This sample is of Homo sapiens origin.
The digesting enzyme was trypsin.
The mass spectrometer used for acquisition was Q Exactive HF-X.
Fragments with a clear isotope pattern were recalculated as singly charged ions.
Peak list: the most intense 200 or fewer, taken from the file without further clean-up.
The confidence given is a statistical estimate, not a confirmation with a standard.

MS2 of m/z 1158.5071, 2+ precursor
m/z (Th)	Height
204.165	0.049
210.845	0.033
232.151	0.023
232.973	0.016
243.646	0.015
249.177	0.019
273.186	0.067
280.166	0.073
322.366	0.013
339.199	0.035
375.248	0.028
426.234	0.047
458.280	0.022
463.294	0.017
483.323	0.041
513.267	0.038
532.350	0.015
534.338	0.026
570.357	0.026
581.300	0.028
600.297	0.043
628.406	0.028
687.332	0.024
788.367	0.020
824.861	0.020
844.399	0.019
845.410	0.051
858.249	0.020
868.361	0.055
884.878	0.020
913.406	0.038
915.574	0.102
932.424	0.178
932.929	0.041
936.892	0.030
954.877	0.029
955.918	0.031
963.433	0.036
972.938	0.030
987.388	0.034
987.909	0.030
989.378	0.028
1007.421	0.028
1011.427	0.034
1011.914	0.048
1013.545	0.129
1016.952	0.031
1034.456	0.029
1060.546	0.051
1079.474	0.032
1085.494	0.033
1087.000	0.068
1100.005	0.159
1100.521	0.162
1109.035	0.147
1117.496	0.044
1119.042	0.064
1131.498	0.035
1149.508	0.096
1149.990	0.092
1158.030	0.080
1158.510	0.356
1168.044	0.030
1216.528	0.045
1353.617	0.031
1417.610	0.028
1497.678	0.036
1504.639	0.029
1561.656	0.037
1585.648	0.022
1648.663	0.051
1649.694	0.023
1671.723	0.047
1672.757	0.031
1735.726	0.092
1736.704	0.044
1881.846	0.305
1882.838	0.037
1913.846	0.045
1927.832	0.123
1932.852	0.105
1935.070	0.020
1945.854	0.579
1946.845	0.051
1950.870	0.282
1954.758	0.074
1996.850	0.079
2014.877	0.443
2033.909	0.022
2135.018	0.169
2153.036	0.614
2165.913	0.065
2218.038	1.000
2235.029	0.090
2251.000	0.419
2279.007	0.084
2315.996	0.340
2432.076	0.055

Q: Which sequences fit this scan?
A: AK[Label:2H(4)]S[Phospho]PISSGSGGSHM[Oxidation]SGTSSSSGMK[Label:2H(4)] - 99%

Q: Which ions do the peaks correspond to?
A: b2 204.165, b3-H3PO4 273.186, y3 339.199, y4 426.234, b5-H3PO4 483.323, y5 513.267, b6-H3PO4 570.357, b5 581.300, y6 600.297, y7 687.332, y8 788.367, y18++ 824.861, y9 845.410, y19++ 868.361, y10 932.424, b20-H2O++ 936.892, b23-H3PO4++ 1034.456, y11 1079.474, prec-H2O++ 1149.508, prec-NH3++ 1149.990, prec++ 1158.510, y12 1216.528, y15 1417.610, y16 1504.639, y17 1561.656, y18 1648.663, y19-CH4SO 1671.723, y19 1735.726, y21-H2O 1927.832, y21 1945.854, y21 13C 1946.845, y22-H3PO4 2014.877, b23 2165.913